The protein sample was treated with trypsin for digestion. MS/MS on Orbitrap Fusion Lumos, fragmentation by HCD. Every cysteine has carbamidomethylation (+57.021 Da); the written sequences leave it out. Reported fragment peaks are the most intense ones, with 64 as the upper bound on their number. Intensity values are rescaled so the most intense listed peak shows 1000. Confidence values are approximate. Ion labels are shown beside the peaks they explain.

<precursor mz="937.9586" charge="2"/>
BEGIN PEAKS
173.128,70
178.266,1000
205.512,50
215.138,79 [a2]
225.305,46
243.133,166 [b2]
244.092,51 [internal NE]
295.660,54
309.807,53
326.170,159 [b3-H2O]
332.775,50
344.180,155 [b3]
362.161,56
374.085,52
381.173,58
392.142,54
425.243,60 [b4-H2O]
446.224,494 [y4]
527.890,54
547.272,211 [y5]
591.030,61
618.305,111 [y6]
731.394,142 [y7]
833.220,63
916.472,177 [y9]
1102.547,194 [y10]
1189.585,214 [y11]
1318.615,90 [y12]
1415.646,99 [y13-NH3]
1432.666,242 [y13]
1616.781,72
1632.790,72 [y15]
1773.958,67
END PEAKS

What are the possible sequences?
IETVNESWNALATPSDK [0.99]

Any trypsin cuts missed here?
No.